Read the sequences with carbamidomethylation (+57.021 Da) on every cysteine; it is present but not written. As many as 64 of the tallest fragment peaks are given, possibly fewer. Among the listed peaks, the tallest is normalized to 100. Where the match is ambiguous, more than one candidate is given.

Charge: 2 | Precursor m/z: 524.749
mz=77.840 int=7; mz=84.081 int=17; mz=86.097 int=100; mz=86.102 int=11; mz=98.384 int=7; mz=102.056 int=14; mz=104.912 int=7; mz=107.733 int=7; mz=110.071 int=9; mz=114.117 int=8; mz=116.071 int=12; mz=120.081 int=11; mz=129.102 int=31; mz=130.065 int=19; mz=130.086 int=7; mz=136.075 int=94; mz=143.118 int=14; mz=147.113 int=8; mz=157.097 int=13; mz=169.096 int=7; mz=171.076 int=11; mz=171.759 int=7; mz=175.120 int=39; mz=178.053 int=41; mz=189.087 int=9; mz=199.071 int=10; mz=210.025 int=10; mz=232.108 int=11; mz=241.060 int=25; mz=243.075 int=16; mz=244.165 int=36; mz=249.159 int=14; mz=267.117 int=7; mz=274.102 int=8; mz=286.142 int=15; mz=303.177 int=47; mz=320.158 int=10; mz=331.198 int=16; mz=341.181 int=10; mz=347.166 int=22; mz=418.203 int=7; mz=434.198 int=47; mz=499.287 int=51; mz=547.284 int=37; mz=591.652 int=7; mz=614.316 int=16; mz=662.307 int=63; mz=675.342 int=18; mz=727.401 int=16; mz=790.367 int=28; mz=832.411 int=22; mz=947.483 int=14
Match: ESGLDLSGDR - 0.99
Theoretical neutral mass: 1047.4833 Da
Species: Aspergillus brasiliensis
Precursor neutral mass: 1047.483 Da
Residues whose order the peaks leave open: E1-S2, G8-D9
Fragment matches: y1 175.12; y3 347.17; y4 434.20; y5 547.28; y6 662.31; y8 832.41; b3 274.10; b2-H2O 199.07; a1 102.06; a2 189.09; imm(L/I) 86.10

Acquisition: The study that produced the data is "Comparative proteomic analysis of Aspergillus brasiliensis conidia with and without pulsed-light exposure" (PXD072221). The analysed material came from Aspergillus brasiliensis CBS 101740. Recorded for this sample: strain: CBS 101740; material: conidia; treatment: untreated control; dose: 0 J/cm2. Cleavage enzyme: trypsin. What were the spectra measured on? Q Exactive HF.